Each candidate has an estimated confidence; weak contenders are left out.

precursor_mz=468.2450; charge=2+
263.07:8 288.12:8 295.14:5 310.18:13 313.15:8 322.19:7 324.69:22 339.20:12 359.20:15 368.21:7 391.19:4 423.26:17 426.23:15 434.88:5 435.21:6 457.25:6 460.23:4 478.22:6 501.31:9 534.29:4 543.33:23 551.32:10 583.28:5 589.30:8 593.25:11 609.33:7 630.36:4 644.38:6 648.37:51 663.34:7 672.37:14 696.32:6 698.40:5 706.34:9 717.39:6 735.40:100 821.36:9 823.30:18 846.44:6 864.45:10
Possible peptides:
#1 AESPQLYK (secure, 99%)
PTMs: none; Matched intensity: 62%; Bond coverage: 6 of 7; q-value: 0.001; From protein: Aspartate--tRNA(Asp/Asn) ligase (aspS, Q1D3C3); Protein positions: 201-208; Precursor neutral mass: 934.475 Da; Cleavage: one end was not made by the enzyme
Peaks accounted for:
b(3)+	288.12
int(SPQ-H2O)	295.14
y(2)+	310.18
int(SPQ)	313.15
y(5)++	324.69
int(PQL)	339.20
y(6)-H2O++	359.20
y(6)++	368.21
y(3)+	423.26
int(SPQL)	426.23
y(4)-NH3+	534.29
y(4)+	551.32
y(5)+	648.37
y(6)-H2O+	717.39
y(6)+	735.40
y(7)-H2O+	846.44
y(7)+	864.45

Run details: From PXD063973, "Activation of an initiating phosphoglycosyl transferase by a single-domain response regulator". The sample originates from Myxococcus xanthus DK 1622. Recorded for this sample: strain: DK1622 background; material: cells. Digest: trypsin. Instrument: Orbitrap Exploris 480 (fragmentation by HCD).